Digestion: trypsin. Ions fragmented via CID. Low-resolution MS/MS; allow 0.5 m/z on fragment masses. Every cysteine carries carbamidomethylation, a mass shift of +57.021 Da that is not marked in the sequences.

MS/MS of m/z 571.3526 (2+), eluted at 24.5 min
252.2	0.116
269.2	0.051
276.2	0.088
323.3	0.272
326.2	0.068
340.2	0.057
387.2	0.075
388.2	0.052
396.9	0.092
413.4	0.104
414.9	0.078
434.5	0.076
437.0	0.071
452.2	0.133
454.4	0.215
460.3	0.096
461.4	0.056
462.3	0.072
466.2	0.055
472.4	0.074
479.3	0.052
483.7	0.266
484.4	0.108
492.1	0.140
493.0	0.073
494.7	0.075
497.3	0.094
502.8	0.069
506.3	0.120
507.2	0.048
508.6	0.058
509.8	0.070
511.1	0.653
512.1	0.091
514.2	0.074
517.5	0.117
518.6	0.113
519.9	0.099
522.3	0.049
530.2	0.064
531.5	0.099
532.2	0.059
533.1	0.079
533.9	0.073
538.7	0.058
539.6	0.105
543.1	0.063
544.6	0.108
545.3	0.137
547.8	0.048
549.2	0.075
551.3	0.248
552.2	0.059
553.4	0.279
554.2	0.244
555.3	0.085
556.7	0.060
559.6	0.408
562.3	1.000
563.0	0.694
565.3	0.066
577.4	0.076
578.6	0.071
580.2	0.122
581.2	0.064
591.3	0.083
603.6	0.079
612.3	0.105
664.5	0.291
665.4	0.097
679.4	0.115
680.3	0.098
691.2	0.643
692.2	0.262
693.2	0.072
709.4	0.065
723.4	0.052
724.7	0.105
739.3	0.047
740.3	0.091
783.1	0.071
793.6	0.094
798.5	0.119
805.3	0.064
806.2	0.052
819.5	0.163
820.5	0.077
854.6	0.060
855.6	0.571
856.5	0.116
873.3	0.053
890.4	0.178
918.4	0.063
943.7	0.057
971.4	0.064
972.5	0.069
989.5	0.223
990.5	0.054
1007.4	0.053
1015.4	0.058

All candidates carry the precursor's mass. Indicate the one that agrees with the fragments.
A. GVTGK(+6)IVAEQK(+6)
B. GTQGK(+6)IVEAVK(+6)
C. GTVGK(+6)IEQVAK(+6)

B: GTQGK(+6)IVEAVK(+6). Matching b and y ions: 6 for A, 14 for B and 11 for C.

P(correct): 0.99
Explained peaks: y2+ at 252.2, y3+ at 323.3, y4+ at 452.2, y5+ at 551.3, y5++ at 276.2, y6+ at 664.5, y7+ at 798.5, y8+ at 855.6, b6+ at 591.3, b8+ at 819.5, b9+ at 890.4, b10+ at 989.5, b4-H2O+ at 326.2, b5-H2O+ at 460.3, b10-NH3+ at 972.5, precursor-H2O++ at 562.3, y5+ M+1 at 552.2, y6+ M+1 at 665.4, b8+ M+1 at 820.5, y8+ M+1 at 856.5, b10+ M+1 at 990.5